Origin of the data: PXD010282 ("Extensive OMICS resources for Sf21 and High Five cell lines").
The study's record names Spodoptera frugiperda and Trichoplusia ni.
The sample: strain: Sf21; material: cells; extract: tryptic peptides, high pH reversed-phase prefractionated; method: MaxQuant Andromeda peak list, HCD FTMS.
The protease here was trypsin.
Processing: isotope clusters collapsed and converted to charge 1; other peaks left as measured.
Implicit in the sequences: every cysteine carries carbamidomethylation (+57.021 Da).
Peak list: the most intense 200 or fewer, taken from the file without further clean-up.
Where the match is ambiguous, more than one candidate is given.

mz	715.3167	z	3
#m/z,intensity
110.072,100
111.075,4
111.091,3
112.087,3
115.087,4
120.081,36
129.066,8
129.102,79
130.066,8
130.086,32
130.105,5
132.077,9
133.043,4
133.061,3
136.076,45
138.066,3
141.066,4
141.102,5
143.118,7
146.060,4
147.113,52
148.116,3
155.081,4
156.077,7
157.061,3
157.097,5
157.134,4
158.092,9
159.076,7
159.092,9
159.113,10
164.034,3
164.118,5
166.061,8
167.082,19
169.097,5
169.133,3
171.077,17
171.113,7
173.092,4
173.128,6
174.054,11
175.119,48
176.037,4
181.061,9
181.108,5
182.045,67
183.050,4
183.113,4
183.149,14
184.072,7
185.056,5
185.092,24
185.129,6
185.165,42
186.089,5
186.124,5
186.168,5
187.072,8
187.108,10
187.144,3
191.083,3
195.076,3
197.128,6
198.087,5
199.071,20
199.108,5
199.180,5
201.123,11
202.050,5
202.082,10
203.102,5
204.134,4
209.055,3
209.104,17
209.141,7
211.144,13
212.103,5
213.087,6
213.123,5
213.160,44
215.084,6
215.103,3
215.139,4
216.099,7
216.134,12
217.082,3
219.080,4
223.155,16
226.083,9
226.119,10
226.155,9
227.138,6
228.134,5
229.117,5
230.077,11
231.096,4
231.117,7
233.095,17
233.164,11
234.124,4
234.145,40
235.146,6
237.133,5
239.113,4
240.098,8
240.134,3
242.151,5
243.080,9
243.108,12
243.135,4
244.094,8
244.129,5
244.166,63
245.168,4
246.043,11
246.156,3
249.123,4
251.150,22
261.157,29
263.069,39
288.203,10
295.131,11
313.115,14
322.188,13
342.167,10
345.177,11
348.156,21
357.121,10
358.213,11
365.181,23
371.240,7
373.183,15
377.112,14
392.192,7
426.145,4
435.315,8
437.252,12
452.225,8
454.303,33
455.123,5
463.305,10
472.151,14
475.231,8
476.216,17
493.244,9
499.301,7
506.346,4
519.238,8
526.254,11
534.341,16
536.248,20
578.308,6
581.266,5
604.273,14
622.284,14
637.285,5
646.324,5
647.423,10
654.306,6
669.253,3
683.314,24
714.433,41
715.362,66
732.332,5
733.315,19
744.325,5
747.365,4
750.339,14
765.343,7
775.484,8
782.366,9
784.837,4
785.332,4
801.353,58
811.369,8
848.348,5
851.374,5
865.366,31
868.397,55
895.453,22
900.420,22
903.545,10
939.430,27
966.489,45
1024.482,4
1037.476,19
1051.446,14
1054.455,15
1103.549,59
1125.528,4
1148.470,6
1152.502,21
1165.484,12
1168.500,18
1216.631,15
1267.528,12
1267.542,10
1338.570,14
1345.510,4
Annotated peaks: 175.119 y1 +R, 452.225 y3 +NY, 581.266 y4 +E, 744.325 y5 +Y, 801.353 y6 +G, 900.420 y7 +V, 1037.476 y8 +H, 519.238 y8^2, 1152.502 y9 +D, 1267.528 y10 +N[Deamidated], 1338.570 y11 +A, 784.837 y13^2 +TE, 187.108 b2 +VS, 158.092 y1-NH3, 169.097 b2-H2O, 159.113 a2, 110.072 H immonium, 112.087 R-NH3 immonium, 120.081 F immonium, 136.076 Y immonium, 111.075 H immonium+i, 785.332 y13^2+i
Proposed peptides: {"VSNQFTEAN[Deamidated]DHVGYENYR": "fairly confident"}
Chemical formula: C92H130N26O34
Monoisotopic mass: 2142.9243 Da
Precursor mass error: +1.9 ppm
Share of listed intensity explained: 17%
Order not fixed by the main ion series: V1-S2, N3-F5, T6-E7, N16-Y17